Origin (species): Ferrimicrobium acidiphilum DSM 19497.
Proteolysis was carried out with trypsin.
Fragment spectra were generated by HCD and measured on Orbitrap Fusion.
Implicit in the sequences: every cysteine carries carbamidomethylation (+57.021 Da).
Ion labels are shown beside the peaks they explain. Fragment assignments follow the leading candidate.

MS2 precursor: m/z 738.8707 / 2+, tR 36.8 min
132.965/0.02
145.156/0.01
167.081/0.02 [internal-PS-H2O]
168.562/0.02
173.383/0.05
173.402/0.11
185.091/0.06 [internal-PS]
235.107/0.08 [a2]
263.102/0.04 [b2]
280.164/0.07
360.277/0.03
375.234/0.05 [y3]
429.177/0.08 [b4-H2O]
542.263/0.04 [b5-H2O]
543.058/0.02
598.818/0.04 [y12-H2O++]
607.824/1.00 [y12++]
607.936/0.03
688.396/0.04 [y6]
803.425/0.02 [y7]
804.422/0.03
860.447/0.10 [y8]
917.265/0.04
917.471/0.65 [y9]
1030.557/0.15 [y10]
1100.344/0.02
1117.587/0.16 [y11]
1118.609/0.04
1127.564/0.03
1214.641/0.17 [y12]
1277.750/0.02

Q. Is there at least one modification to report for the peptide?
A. No.

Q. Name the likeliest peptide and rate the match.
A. DFPSIGGDEAISLR, 0.99

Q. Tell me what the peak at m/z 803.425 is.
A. m/z 803.425: y7, the last 7 residues (DEAISLR), charge 1+.

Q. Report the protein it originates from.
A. DinB superfamily protein (FEAC_18290, A0A0D8FW37), residues 130 to 143.

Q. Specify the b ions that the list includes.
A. b2.